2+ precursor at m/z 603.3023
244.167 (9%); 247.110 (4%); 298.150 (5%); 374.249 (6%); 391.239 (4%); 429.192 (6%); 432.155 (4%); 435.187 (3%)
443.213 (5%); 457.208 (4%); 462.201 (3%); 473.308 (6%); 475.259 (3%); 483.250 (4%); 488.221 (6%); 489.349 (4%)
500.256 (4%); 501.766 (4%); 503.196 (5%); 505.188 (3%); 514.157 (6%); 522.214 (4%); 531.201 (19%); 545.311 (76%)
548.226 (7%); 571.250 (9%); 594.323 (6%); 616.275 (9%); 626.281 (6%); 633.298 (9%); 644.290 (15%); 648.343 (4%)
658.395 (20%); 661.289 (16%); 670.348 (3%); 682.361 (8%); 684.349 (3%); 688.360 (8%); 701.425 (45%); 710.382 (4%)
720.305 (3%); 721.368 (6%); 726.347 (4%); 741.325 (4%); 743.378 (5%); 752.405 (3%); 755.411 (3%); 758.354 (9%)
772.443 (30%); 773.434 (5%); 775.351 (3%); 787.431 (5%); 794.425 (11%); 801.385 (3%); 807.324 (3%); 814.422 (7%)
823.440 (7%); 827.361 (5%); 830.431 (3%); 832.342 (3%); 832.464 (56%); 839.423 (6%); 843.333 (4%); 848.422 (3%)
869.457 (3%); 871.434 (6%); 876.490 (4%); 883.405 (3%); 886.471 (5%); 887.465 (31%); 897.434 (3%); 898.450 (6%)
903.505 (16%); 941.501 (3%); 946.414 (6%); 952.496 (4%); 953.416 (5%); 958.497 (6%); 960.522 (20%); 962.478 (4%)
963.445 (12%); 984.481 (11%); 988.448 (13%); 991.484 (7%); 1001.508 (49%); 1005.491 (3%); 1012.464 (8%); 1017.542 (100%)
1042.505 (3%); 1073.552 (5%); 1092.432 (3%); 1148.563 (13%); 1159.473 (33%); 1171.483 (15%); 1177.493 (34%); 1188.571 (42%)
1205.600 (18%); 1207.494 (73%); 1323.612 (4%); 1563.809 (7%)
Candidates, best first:
- GFNDNLPGFPK 99%
Bond coverage: 9 of 10
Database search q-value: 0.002
Termini: one end was not made by the enzyme
Fragment ions:
244.167: y(2)
391.239: y(3)
457.208: int NDNL
545.311: y(5)
633.298: a(6)
658.395: y(6)
661.289: b(6)
741.325: b(7)-NH3
755.411: y(7)-NH3
758.354: b(7)
772.443: y(7)
869.457: y(8)-H2O
887.465: y(8)
984.481: y(9)-NH3
1001.508: y(9)
1148.563: y(10)
1205.600: p

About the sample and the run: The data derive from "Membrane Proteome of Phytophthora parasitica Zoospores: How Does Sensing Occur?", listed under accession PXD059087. In terms of species, the sample is from Phytophthora nicotianae. Experimental condition: material: zoospore flagella membrane fraction; time: zoospore stage; medium: V8 liquid medium, then 2% water agar for 7 days, zoospores released in water; extract: membrane-enriched (Mem-PER), SDS-PAGE gel band in-gel tryptic digest. Cleavage enzyme: trypsin. Mass spectrometer used: timsTOF Pro.